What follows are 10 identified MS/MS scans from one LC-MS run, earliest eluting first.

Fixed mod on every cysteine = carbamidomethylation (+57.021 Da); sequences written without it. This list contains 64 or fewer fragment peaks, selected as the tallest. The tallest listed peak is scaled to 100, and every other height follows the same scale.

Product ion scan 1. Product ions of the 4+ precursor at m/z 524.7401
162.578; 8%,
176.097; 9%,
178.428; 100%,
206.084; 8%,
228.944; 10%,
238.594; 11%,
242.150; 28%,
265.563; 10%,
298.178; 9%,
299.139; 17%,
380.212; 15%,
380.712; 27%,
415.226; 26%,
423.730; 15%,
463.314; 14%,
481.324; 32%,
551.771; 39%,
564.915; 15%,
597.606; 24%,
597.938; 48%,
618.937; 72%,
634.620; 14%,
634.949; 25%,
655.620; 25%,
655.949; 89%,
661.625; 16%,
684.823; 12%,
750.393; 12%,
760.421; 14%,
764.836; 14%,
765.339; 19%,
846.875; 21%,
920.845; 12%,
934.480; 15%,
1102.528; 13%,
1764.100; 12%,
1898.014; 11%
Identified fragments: 618.937 y13+++, 551.771 y8++, 242.150 b2, 846.875 b12++, 765.339 y11++ M+1, 661.625 y14+++, 564.915 b12+++, 764.836 y11++, 1102.528 y8, 684.823 y10++
ID: IQYYCHEPYYKM[Oxidation]QTR
P(correct): 0.90

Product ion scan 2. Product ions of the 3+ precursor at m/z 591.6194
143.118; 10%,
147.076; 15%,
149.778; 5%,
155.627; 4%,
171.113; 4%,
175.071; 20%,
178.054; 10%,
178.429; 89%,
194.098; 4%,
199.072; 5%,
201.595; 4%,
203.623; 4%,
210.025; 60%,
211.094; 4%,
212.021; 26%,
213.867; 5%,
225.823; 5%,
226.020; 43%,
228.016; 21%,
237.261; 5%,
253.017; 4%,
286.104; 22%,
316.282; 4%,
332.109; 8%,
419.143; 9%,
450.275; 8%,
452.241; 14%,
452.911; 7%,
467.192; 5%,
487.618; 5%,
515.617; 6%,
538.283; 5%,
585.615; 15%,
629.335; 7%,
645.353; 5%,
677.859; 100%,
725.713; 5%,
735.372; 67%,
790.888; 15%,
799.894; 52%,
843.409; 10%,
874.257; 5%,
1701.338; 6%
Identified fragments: 677.859 y11++, 735.372 y12++, 799.894 y13++, 286.104 b3-H2O, 175.071 b2, 147.076 a2, 585.615 prec-H2O+++, 790.888 y13-H2O++, 843.409 y14++, 419.143 b4, 450.275 y7++, 332.109 internal SED, 629.335 y10++
ID: SSEDPNEDIVERNIR
P(correct): 0.90

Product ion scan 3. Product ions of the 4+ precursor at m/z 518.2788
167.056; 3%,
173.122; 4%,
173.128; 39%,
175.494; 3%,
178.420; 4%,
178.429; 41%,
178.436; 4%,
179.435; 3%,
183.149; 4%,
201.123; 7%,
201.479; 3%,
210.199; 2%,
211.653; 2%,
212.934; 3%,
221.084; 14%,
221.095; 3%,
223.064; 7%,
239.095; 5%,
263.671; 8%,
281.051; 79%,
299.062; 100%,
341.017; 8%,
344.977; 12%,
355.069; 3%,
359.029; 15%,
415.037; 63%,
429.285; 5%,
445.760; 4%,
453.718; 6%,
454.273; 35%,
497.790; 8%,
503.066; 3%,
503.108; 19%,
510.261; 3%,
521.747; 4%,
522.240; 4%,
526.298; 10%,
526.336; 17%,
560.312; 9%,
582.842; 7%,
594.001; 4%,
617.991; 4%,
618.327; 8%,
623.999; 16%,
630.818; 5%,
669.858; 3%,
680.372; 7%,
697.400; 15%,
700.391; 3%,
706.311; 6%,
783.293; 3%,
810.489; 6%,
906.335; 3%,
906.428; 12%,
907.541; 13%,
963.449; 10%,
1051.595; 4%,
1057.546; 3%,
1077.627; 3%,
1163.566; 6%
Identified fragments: 173.128 a2, 454.273 y9++, 526.336 y5, 623.999 y18+++, 697.400 y7, 907.541 y9, 906.428 b8, 526.298 y11++, 263.671 y5++, 497.790 y10++, 680.372 y7-NH3, 201.123 b2, 582.842 y12++, 1163.566 b11, 810.489 y8, 453.718 b8++, 630.818 b12++, 429.285 y4, 445.760 y9-NH3++, 1051.595 y11, 510.261 b9++
ID: SLGRFCGQLGSPLGNPPGKK
P(correct): 0.90

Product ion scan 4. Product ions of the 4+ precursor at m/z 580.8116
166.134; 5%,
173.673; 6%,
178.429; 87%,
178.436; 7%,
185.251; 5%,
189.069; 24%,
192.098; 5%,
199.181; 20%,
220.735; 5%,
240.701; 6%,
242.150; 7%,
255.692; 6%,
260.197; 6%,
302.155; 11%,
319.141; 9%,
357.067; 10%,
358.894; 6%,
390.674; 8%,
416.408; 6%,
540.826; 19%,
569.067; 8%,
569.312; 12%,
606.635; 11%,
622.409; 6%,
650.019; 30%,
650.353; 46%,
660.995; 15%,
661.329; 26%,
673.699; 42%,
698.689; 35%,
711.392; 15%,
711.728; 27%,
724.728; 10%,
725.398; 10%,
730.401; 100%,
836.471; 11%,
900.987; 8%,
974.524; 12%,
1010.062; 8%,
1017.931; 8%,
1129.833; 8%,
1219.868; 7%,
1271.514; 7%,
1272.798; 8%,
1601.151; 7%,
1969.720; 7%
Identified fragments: 730.401 y21+++, 650.353 y18+++ M+1, 673.699 y19+++, 650.019 y18+++, 711.728 y20+++ M+1, 189.069 b2, 540.826 y10++, 711.392 y20+++, 974.524 y18++, 836.471 y16++, 302.155 b3, 900.987 y17++, 242.150 internal GLA, 260.197 y2
ID: MGLAFESTKSTSPPKQAEAVLK
P(correct): 0.90

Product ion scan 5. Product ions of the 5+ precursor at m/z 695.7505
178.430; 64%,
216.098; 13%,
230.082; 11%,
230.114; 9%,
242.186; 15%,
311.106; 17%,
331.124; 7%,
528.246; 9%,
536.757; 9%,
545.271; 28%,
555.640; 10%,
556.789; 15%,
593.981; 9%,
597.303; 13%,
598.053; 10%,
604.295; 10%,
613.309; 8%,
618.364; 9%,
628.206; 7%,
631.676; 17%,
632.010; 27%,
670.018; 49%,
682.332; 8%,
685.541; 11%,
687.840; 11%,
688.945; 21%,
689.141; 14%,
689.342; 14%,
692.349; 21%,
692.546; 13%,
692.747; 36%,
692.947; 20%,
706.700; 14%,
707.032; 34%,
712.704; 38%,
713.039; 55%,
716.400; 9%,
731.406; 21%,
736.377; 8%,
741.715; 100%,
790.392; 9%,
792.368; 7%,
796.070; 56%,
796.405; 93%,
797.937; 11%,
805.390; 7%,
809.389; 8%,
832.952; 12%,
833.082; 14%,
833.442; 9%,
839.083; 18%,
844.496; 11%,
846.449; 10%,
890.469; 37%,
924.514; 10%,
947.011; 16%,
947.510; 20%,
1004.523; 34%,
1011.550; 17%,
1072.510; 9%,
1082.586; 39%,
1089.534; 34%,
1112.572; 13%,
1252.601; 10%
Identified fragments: 741.715 y20+++, 796.405 y21+++ M+1, 796.070 y21+++, 713.039 y19+++ M+1, 670.018 y18+++, 712.704 y19+++, 890.469 y16++, 692.747 prec-NH3^5 M+2, 1089.534 b9, 1004.523 y18++, 545.271 b9++, 632.010 y17+++ M+1, 692.349 prec-NH3^5, 731.406 y7, 692.947 prec-NH3^5 M+3, 947.510 y17++ M+1, 839.083 y22+++, 631.676 y17+++, 947.011 y17++, 242.186 b2, 692.546 prec-NH3^5 M+1, 216.098 internal SQ, 832.952 y15++, 844.496 y8, 846.449 b7, 1252.601 b10, 555.640 y15+++, 1072.510 b9-NH3, 536.757 b9-NH3++, 230.114 internal TQ, 593.981 y16+++, 618.364 b5, 331.124 internal SQD
ID: LKTQFNNNEYSQDLDAYNTKDKIGVELTGR
P(correct): 0.90

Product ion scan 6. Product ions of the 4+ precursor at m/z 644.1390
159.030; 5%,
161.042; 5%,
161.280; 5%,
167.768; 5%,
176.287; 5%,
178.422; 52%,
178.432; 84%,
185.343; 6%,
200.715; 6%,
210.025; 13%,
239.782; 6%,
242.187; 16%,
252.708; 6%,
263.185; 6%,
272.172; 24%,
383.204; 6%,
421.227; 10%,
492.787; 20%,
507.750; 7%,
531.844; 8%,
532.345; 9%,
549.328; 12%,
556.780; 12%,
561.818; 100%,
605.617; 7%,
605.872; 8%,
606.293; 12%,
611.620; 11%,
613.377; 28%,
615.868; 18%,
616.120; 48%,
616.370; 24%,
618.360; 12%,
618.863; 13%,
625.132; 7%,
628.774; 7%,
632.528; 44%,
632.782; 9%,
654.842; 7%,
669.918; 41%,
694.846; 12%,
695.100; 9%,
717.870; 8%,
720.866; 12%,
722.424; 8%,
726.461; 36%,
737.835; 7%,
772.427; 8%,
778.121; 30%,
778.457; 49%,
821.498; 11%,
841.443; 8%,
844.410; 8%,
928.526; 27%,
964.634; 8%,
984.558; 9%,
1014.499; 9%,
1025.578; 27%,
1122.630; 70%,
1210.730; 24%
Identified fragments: 561.818 y10++, 1122.630 y10, 778.457 y21+++ M+1, 616.120 y22++++ M+1, 669.918 b12++, 726.461 b13++, 778.121 y21+++, 613.377 b11++, 1025.578 y9, 928.526 y8, 616.370 y22++++ M+2, 615.868 y22++++, 242.187 b2, 618.863 y11++ M+1, 618.360 y11++, 532.345 b10++ M+1, 531.844 b10++
ID: IKGLVRAPQVYILPPPAEQLSRK
P(correct): 0.90

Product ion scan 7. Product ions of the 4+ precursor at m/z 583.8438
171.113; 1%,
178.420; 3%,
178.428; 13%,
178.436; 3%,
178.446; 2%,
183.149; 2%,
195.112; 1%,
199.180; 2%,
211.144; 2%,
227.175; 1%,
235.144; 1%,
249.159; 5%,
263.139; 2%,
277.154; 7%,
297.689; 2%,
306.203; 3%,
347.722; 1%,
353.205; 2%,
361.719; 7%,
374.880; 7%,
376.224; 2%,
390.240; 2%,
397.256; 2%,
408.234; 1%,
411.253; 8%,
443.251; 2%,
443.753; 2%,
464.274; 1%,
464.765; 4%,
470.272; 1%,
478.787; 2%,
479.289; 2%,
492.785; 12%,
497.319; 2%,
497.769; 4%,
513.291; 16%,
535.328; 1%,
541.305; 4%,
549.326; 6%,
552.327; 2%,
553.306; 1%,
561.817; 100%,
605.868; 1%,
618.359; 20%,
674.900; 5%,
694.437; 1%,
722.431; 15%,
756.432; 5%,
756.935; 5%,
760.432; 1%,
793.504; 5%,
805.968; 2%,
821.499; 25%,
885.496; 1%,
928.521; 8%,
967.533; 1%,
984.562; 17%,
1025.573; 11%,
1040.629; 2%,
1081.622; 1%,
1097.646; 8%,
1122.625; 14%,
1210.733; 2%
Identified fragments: 561.817 y10++, 821.499 b8, 618.359 y11++, 984.562 b9, 513.291 y9++, 722.431 b7, 1122.625 y10, 492.785 b9++, 1025.573 y9, 928.521 y8, 1097.646 b10, 411.253 b8++, 277.154 internal YI, 361.719 b7++, 374.880 y10+++, 549.326 b10++, 674.900 y12++, 793.504 a8, 249.159 internal YI-CO, 756.935 y13++ M+1, 756.432 y13++, 464.765 y8++, 297.689 b6++, 1210.733 b11, 183.149 internal LP-CO, 211.144 internal LP, 376.224 internal VYI, 805.968 y14++, 263.139 internal VY, 390.240 internal YIL, 199.180 internal IL-CO, 497.319 b5, 353.205 b7-NH3++, 967.533 b9-NH3, 553.306 y10-NH3++, 171.113 b2, 235.144 internal VY-CO, 605.868 b11++, 694.437 a7, 195.112 internal PP, 760.432 y6, 227.175 internal IL, 1081.622 y19++
ID: GLVRAPQVYILPPPAEQLSRK
P(correct): 0.99

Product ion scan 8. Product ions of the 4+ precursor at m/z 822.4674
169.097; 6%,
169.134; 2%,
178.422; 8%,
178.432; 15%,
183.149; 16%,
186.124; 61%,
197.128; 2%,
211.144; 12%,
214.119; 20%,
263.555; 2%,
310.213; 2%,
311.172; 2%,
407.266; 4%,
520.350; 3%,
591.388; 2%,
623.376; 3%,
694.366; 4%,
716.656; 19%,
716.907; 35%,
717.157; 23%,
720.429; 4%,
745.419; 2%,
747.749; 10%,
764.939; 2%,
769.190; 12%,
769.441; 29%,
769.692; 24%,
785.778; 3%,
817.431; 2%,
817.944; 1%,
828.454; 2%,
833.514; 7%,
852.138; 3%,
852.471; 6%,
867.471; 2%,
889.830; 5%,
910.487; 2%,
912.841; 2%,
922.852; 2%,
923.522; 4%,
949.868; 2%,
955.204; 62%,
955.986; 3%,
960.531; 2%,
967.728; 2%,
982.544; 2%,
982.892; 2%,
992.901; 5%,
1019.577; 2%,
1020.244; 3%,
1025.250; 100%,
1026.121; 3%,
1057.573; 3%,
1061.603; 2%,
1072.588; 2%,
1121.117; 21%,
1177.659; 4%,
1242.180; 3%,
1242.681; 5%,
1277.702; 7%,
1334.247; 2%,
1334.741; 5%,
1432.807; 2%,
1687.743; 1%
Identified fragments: 1025.250 y28+++, 955.204 y26+++, 186.124 a2, 769.441 y28++++ M+1, 769.692 y28++++ M+2, 1121.117 y20++, 214.119 b2, 183.149 internal PL-CO, 211.144 internal PL, 769.190 y28++++, 747.749 y20+++, 1277.702 y23++, 852.471 y23+++ M+1, 1242.681 y22++ M+1, 889.830 y24+++, 1334.741 y24++ M+1, 992.901 y27+++, 1177.659 y21++, 694.366 y12++, 407.266 internal VPLP, 623.376 internal PVIAEL, 1242.180 y22++, 852.138 y23+++, 520.350 internal PLPVI, 910.487 y16++, 310.213 internal VPL, 591.388 internal PLPVIA, 1334.247 y24++, 817.431 y14++, 197.128 internal VP, 922.852 y25+++, 311.172 b3, 169.134 internal VP-CO, 828.454 y22+++, 1072.588 y19++
ID: NVPLPVIAELPPKVSVFVPPRDGFFGNPRK
P(correct): 0.90

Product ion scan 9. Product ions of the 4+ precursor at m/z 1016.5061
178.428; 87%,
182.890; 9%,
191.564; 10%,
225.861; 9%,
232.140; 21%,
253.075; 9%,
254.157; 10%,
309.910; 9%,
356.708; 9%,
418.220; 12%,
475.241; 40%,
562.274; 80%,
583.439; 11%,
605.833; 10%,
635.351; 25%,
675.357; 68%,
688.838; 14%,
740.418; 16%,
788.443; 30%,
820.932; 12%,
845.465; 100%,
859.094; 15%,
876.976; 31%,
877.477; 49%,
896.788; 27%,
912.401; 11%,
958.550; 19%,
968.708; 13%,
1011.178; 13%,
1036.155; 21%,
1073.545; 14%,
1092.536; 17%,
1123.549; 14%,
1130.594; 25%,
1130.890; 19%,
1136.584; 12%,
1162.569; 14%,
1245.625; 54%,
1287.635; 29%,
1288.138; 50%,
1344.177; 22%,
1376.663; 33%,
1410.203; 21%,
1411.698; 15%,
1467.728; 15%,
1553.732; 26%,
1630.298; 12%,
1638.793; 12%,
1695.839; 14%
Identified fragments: 845.465 y8, 562.274 y5, 675.357 y6, 1245.625 y12, 1288.138 b24++ M+1, 877.477 b16++ M+1, 475.241 y4, 1376.663 y13, 876.976 b16++, 788.443 y7, 1287.635 b24++, 1130.594 y11, 635.351 b12++, 1344.177 b25++, 232.140 y2, 958.550 y9, 1092.536 b31+++, 740.418 b14++, 688.838 y13++, 418.220 y3
ID: LKDPVKM[Oxidation]GPTVSPICLPGTSSDYNLMDGDLGLISGWGR
P(correct): 0.90

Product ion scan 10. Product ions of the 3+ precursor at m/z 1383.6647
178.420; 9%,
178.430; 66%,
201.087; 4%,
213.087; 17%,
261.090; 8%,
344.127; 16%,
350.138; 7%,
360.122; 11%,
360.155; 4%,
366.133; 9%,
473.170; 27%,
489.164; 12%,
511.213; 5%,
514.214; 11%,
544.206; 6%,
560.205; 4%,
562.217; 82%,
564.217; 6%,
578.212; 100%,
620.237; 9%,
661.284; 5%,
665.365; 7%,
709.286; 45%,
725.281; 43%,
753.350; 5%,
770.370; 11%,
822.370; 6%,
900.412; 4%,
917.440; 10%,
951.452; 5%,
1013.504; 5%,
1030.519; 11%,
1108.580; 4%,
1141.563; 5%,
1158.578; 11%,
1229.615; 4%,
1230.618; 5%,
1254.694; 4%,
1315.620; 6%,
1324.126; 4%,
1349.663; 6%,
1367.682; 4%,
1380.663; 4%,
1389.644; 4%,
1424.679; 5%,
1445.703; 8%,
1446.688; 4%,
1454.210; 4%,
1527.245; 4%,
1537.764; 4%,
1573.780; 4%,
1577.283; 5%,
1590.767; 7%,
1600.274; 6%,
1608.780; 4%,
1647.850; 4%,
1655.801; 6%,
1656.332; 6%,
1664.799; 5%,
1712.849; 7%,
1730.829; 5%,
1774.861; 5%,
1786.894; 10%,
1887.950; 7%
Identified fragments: 578.212 y5, 725.281 y6, 213.087 internal PD, 489.164 internal PDM[Oxidation]E, 1030.519 b9, 770.370 b7, 514.214 y5-CH4SO, 1158.578 b10, 360.122 internal PDM[Oxidation], 917.440 b8, 366.133 y3, 261.090 internal ME, 1445.703 b13, 1887.950 b17, 1712.849 b32++, 1590.767 b30-H2O++, 1656.332 b31++, 1315.620 b25-NH3++, 1230.618 b11 M+1, 1141.563 b10-NH3, 1013.504 b9-NH3, 1774.861 b16, 753.350 b7-NH3, 951.452 y8, 1730.829 y32-H2O++, 661.284 y6-CH4SO, 560.205 y5-H2O, 1380.663 b26++, 900.412 b8-NH3, 360.155 internal FPD, 1389.644 y12, 1573.780 b14, 1454.210 b27++, 1324.126 b25++, 1229.615 b11, 201.087 y2-H2O
ID: LEQGENVFLQATDKNSLLGMEGANSIFSGFLLFPDM[Oxidation]EA
P(correct): 0.85

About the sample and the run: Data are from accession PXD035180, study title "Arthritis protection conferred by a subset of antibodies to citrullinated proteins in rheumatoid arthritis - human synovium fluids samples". Source organism: Homo sapiens. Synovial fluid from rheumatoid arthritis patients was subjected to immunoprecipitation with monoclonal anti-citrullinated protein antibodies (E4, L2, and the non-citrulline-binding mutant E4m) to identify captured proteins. Sample conditions: material: synovial fluid, immunoprecipitated; clinical group: rheumatoid arthritis. Enzyme used for proteolysis: trypsin. The peptide ions were fragmented by HCD; the mass spectrometer was Orbitrap Fusion Lumos.